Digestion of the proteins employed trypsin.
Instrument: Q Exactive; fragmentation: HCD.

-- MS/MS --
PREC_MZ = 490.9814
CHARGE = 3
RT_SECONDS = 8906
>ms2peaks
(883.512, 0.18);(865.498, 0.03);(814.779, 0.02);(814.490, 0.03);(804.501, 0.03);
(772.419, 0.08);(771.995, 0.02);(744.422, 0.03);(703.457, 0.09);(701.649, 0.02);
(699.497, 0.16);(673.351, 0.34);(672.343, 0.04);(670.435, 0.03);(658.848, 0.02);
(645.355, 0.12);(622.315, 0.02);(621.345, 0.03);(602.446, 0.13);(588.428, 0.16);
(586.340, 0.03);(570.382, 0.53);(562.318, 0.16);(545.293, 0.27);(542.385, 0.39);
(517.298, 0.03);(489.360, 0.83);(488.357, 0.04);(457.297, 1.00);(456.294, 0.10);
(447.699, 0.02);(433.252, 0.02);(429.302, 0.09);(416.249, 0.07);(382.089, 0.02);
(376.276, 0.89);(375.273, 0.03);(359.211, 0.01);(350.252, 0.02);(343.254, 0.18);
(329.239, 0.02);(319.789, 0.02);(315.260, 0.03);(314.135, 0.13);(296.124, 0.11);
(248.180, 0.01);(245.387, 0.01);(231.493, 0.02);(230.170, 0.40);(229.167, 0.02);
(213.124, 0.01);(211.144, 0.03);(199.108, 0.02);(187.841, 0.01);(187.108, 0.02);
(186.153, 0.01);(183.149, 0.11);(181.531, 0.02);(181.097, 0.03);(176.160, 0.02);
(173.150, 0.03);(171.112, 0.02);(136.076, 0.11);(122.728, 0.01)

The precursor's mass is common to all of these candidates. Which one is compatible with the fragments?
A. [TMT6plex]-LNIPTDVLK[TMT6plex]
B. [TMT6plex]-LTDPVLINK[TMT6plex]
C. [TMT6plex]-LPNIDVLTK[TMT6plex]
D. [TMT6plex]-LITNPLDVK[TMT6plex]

Best fit: A

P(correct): 99%
Explained peaks: int PT-CO at 171.112, int PT-H2O at 181.097, int IP-CO at 183.149, int PT at 199.108, int IP at 211.144, cleaved tag at 230.170, int PTD-H2O at 296.124, int PTD at 314.135, a1 at 315.260, b1 at 343.254, y1 at 376.276, a2 at 429.302, b2 at 457.297, y2 at 489.360, a3 at 542.385, b3 at 570.382, y3 at 588.428, y4 at 703.457, y5 at 804.501, b6-H2O at 865.498, b6 at 883.512